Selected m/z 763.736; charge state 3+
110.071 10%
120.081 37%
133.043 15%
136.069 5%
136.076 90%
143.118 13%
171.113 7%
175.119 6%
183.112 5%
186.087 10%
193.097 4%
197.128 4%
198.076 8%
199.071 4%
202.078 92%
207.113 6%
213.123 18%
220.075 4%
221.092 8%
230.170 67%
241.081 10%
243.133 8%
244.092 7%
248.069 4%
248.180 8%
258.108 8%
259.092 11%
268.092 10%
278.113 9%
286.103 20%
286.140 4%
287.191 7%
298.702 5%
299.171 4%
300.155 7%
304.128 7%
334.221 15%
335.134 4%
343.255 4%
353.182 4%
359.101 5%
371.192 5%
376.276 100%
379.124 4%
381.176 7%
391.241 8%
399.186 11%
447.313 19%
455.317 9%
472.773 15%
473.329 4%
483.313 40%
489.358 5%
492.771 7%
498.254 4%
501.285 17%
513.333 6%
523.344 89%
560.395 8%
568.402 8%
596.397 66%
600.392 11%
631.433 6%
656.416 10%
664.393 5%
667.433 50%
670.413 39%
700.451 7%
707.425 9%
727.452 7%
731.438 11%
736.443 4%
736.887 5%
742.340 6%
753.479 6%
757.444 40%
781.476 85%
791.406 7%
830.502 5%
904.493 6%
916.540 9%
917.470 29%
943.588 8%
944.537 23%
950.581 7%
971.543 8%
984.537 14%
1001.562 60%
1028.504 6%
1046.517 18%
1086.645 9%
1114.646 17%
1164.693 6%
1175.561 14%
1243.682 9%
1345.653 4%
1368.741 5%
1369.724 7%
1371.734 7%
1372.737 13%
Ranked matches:
* [+229.1629]-GPVIANYGLEEC[+57.0215]SFFK[+229.1629] 99%
Molecular formula: C100[13C]8H163N21[15N]2O29S
Calculated monoisotopic mass: 2288.1917 Da
Bond coverage: 14 of 15
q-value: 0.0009
Measured neutral mass: 2288.186 Da
Residues the ladder does not order: P2-V3
Assigned peaks: imm F (120.081), imm C(cam) (133.043), imm Y (136.076), int. GL-CO (143.118), int. GL (171.113), int. AN (186.087), int. YG-CO (193.097), int. PV (197.128), int. C[+57.0215]S-CO (220.075), int. YG (221.092), cleaved tag (230.170), int. EE-H2O (241.081), int. LE (243.133), int. C[+57.0215]S (248.069), int. EE (259.092), int. NY (278.113), b1 (287.191), int. IAN (299.171), int. GLE (300.155), int. NYG (335.134), y1 (376.276), a3 (455.317), b3 (483.313), y2 (523.344), a4 (568.402), b4 (596.397), b5 (667.433), y3 (670.413), a6 (753.479), y4 (757.444), b6 (781.476), a7 (916.540), y5 (917.470), b7 (944.537), b8-NH3 (984.537), b8 (1001.562), y6-H2O (1028.504), y6 (1046.517), a9 (1086.645), b9 (1114.646), y7 (1175.561), b10 (1243.682), y9 (1345.653), b11 (1372.737)

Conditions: The origin of the sample is Chryseobacterium sp. P567. Sample conditions: strain: WX1; material: cells; time: 24 h; medium: doxycycline degradation medium. Protein cleavage by trypsin. Instrument used: Orbitrap Exploris 480. Fragmentation used: HCD.